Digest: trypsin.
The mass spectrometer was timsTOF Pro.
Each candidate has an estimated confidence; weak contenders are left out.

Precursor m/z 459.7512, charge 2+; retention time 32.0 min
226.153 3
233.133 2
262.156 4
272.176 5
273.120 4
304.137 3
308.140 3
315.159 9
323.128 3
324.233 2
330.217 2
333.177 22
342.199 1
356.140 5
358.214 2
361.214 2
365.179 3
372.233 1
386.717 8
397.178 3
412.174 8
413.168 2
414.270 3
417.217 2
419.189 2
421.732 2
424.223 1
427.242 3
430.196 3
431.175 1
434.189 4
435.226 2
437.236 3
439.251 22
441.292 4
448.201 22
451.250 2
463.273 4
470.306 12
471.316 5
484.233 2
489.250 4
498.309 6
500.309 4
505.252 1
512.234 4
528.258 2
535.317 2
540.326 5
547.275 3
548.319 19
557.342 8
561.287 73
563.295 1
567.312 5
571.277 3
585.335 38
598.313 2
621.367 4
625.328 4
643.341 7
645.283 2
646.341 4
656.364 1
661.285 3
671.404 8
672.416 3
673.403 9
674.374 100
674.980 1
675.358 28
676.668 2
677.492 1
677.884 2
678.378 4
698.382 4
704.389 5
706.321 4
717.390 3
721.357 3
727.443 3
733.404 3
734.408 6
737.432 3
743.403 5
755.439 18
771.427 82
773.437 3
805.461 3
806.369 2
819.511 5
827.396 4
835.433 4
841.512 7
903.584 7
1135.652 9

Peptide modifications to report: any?
No, none to report.

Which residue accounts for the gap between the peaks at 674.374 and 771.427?
Difference 97.053, in line with proline (P) (residue mass 97.053).

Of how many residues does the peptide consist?
8 amino acid residues.

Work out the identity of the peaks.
{"333.18": "y3 +EGK", "448.20": "y4 +D", "561.29": "y5 +I", "674.37": "y6 +I", "771.43": "y7 +P", "358.21": "b3 +FPI", "430.20": "y4-H2O", "431.18": "y4-NH3", "656.36": "y6-H2O", "330.22": "a3"}

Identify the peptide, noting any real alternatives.
FPIIDEGK - very high

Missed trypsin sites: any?
No.

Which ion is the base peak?
The peak at m/z 674.374 belongs to y6, i.e. the last 6 residues (IIDEGK), charge 1+.

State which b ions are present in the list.
b3.

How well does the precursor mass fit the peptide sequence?
Calculation gives m/z 459.7502, hence an error of +2.2 ppm.